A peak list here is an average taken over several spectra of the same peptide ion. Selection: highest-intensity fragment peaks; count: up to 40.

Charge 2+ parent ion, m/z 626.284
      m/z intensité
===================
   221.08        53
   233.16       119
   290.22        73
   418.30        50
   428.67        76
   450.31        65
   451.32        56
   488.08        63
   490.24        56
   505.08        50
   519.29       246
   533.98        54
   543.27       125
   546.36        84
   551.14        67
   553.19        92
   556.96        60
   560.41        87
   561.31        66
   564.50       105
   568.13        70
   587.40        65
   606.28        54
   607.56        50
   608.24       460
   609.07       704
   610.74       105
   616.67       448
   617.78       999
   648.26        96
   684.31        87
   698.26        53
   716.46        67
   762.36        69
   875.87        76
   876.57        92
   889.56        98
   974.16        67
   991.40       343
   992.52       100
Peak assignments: y2 (290.22), y3 (418.30), y4 (519.29), y5 (648.26), y6 (762.36), y7 (876.57), y8 (991.40), y9^2 (553.19), b4 (490.24), b5-17 (587.40), b6-17 (716.46), a2 (233.16), p-18^2 (617.78), y8 iso1 (992.52)
Best hit: FLDNNETQDR [firm]
Modified residues: none | Molecular formula: C51H78N16O21 | Calculated monoisotopic mass: 1250.5527 Da | Share of listed intensity explained: 43% | Cleavages seen: 8 of 9

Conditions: Taxon: Plasmodium falciparum. The spectra were recorded with CID fragmentation. Fragment tolerance: 0.5 m/z.